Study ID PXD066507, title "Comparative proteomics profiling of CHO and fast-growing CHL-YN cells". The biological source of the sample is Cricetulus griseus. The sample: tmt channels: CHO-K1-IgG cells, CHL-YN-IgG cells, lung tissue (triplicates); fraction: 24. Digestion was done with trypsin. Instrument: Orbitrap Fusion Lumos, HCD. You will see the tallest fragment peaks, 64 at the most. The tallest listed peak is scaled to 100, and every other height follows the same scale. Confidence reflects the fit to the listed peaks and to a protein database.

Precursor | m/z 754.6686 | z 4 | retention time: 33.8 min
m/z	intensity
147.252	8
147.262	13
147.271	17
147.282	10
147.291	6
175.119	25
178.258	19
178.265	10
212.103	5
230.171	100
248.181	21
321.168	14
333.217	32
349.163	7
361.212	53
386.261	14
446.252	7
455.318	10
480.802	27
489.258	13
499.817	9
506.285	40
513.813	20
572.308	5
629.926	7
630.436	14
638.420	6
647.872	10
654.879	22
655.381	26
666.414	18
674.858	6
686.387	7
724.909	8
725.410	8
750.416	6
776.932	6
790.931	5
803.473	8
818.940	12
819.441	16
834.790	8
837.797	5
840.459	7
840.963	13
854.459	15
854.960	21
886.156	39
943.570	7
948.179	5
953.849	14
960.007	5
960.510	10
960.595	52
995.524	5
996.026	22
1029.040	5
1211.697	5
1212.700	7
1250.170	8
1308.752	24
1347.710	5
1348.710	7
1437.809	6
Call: (+229.16)-MPGGPK(+229.16)PGGGPGMGAPGGHPK(+229.16)PPHR
Estimated confidence: firm
Alternatives: none
Mods: a TMT 6/10/11-plex tag on the N-terminus, a TMT 6/10/11-plex tag on K6 and a TMT 6/10/11-plex tag on K21
Chemical formula: C125[13C]12H218N37[15N]3O32S2
Precursor mass error: +1.2 ppm
Share of listed intensity explained: 64%
Bond coverage: 12 of 24
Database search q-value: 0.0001
Peak identities: 175.12 (y1), 506.29 (y4), 960.60 (y6), 480.80 (y6(2+)), 1211.70 (y9), 1308.75 (y10), 654.88 (y10(2+)), 995.52 (y19(2+)), 361.21 (b1), 572.31 (b4), 513.81 (b6(2+)), 647.87 (b10(2+)), 724.91 (b12(2+)), 818.94 (b14(2+)), 854.46 (b15(2+)), 960.01 (b18(2+)), 489.26 (y4-NH3), 943.57 (y6-NH3), 333.22 (a1), 750.42 (parent-NH3(4+)), 212.10 (PGG internal), 349.16 (PGGH internal), 455.32 (PK(+229.16) internal), 666.41 (PGGPK(+229.16) internal), 803.47 (PGGHPK(+229.16) internal), 230.17 (tag ion), 655.38 (y10(2+)+i), 725.41 (b12(2+)+i), 819.44 (b14(2+)+i), 854.96 (b15(2+)+i), 960.51 (b18(2+)+i), 1212.70 (y9+i)